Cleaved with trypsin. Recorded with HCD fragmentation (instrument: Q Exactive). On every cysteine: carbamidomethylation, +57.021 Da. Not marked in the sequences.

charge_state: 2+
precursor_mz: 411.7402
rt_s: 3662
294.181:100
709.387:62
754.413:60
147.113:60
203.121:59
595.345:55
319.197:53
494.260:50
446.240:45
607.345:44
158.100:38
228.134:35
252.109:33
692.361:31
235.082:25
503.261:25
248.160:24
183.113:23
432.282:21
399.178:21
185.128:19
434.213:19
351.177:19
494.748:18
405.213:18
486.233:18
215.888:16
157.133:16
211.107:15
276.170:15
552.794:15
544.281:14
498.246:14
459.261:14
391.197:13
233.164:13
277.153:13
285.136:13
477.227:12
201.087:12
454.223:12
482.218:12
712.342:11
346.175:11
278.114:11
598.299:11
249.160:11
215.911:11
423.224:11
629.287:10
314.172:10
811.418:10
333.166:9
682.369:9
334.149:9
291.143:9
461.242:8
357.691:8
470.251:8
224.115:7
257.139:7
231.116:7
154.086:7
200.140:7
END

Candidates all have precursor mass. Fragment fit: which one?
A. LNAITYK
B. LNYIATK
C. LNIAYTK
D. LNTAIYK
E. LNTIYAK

Option B, LNYIATK. Count the b and y ions that match: 4 for A, 8 for B, 5 for C, 4 for D and 4 for E.

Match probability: 99%
Labelled peaks: y1+ 147.113, a2+ 200.140, b2-NH3+ 211.107, b2+ 228.134, y2+ 248.160, y3+ 319.197, b3+ 391.197, y4+ 432.282, y5+ 595.345, y6-NH3+ 692.361, y6+ 709.387